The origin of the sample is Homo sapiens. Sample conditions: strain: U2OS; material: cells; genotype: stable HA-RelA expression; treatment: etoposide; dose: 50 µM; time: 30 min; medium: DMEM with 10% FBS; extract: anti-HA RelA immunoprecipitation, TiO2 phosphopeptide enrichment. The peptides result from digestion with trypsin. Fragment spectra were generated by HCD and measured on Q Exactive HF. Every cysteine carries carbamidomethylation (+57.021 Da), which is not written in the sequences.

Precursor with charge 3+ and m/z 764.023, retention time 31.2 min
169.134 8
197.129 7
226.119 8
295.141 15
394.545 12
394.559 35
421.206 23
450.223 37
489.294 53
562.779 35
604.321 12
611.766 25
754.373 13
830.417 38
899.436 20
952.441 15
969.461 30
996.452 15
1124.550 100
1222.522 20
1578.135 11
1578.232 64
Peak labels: 489.294 [y3], 604.321 [y4], 830.417 [y6], 1222.522 [y9], 611.766 [y9 2+], 197.129 [b2], 754.373 [b7], 969.461 [b9], 899.436 [y7-H3PO4], 450.223 [y7-H3PO4 2+], 1124.550 [y9-H3PO4], 562.779 [y9-H3PO4 2+], 952.441 [b9-NH3], 169.134 [a2], 226.119 [internal-PQ]
Call: VPLSNENSQVPQS(ph)PEDWRK (confidence 90%)
Monoisotopic mass: 2289.0427 Da; Intensity explained: 71%; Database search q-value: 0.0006; Taxon: Homo sapiens; Observed mass: 2289.047 Da; Stretches of unproven order: V1-P2, L3-N7, S8-Q9, P11-S13, P14-E15, W17-K19